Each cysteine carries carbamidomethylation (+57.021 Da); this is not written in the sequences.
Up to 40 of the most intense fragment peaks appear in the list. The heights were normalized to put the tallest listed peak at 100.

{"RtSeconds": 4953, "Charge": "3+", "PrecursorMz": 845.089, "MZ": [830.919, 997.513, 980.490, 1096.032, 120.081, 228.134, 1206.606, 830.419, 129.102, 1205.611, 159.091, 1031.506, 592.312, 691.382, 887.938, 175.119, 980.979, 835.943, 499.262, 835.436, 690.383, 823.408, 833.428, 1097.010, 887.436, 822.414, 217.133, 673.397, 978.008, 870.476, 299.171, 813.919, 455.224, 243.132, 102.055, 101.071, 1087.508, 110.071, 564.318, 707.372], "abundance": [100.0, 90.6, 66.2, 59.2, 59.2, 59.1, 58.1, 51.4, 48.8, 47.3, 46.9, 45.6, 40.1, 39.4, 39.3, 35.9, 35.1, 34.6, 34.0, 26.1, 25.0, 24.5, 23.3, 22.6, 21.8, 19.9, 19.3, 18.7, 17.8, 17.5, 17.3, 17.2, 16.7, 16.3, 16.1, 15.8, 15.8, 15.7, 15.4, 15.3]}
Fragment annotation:
ion	m/z
Imm-Q	101.07
Imm-E	102.06
Imm-H	110.07
Imm-F	120.08
y(1)-18	129.10
y(6)	690.38
y(15)^2+	813.92
y(16)^2+	870.48
y(18)^2+	978.01
Sequence: FSTNENTLTLGTQHALDPLTTMK (confidence 60%)
Precursor neutral mass: 2532.245 Da

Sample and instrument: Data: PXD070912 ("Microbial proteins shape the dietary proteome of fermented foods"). Sample conditions: material: tempeh; extract: SDS lysate, S-Trap tryptic peptides. Enzymatic digestion was performed using trypsin. The measurements used Orbitrap Exploris 480 as the mass spectrometer and HCD for fragmentation.